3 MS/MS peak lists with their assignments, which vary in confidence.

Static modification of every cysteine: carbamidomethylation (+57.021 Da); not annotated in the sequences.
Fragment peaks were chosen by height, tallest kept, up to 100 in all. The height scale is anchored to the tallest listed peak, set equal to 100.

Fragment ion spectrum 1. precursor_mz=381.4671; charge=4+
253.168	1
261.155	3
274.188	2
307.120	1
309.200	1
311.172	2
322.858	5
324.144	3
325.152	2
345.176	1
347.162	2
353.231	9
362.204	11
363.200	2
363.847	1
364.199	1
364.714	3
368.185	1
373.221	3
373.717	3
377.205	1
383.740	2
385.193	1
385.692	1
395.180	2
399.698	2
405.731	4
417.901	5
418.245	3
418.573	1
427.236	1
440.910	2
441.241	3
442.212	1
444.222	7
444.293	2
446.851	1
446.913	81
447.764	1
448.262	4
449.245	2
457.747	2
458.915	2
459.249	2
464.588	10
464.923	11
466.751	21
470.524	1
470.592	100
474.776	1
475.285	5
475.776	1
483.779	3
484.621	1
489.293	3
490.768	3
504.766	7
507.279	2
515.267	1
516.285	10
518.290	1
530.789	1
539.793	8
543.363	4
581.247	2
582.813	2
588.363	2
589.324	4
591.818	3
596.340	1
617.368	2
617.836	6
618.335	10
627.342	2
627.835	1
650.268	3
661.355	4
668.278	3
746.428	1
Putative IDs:
  LASGVERPLRPGDR (fair)
Peaks accounted for: 470.59 (y13^3+); 446.91 (y12^3+); 539.79 (y9-17^2+); 444.22 (y4); 617.84 (y11-17^2+); 417.90 (y11^3+); 322.86 (y8^3+); 589.32 (y10-17^2+); 661.36 (y12-17^2+); 405.73 (b8^2+); 483.78 (y8^2+); 347.16 (y3); 311.17 (b4-18); 617.37 (b12^2+); 474.78 (y8-18^2+); 377.21 (p-17^4+)
Looks chimeric with: WHAEGSLTNK, charge 3, m/z 381.52; its peaks: 261.16 (y2); 324.14 (b2); 362.20 (y3); 395.18 (b3); 475.29 (y4); 581.25 (b5); 668.28 (b6)

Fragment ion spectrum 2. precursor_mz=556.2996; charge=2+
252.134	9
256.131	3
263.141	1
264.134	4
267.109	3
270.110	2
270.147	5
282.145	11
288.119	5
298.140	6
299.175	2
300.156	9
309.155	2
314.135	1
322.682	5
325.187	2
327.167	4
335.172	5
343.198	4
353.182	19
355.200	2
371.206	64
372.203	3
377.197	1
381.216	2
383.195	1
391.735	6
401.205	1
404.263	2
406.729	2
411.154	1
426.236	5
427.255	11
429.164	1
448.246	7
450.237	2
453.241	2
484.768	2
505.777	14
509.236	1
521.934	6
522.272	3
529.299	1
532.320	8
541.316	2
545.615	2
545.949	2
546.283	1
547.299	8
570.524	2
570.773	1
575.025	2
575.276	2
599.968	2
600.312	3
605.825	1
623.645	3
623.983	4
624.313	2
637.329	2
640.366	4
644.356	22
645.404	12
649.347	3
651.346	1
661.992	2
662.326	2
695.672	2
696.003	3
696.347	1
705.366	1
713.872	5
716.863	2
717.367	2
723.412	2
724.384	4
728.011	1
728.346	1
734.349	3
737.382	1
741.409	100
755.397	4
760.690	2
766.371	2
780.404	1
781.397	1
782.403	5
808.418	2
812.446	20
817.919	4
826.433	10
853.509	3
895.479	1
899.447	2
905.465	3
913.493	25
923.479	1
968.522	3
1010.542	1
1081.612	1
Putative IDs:
  TPTAPPGIMAR (firm)
Peaks accounted for: 741.41 (y7); 371.21 (y7^2+); 913.49 (y9); 644.36 (y6); 812.45 (y8); 353.18 (b4-18); 505.78 (y10^2+); 282.15 (b3-18); 300.16 (b3); 252.13 (internal PPG); 547.30 (y5); 448.25 (y9-18^2+); 322.68 (y6^2+); 270.15 (internal PTA); 724.38 (y7-17); 406.73 (y8^2+); 450.24 (b5-18); 1010.54 (y10); 895.48 (y9-18); 377.20 (y3)
Looks chimeric with: ADTLKPEAPNPDTDAYAHESELDAHLQTKR, charge 6, m/z 556.44; its peaks: 288.12 (b3); 401.21 (b4); 404.26 (y3); 529.30 (b5); 532.32 (y4); 645.40 (y5); 755.40 (b7); 826.43 (b8); 923.48 (b9); 1081.61 (y9)

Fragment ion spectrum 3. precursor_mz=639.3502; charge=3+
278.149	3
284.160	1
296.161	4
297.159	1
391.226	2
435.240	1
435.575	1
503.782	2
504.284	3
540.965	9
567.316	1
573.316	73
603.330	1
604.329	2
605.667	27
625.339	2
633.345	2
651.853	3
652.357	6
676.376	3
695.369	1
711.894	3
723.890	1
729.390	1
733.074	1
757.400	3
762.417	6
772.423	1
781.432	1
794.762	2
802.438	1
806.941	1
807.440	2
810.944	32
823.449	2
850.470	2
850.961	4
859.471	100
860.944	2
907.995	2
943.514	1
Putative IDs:
  TPPPTAAGLTVERPPQQR (firm)
Peaks accounted for: 859.47 (y16^2+); 573.32 (y16^3+); 810.94 (y15^2+); 605.67 (y17^3+); 540.97 (y15^3+); 762.42 (y14^2+); 850.96 (y16-17^2+); 296.16 (b3); 711.89 (y13^2+); 676.38 (y12^2+); 278.15 (b3-18); 625.34 (y5); 633.35 (p-18^3+); 908.00 (y17^2+); 807.44 (b16^2+); 850.47 (y16-18^2+); 391.23 (y6^2+); 802.44 (y15-17^2+)

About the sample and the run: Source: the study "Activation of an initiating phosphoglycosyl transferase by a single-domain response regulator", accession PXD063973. Biological source: Myxococcus xanthus DK 1622. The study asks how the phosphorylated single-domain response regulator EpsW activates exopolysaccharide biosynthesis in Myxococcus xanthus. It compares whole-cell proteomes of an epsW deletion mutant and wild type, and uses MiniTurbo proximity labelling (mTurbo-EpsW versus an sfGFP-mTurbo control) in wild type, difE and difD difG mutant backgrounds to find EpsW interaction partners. Recorded for this sample: strain: DK1622 background; material: cells. The proteins were cleaved with trypsin. Mass spectrometer: Orbitrap Exploris 480. Fragmentation method: HCD.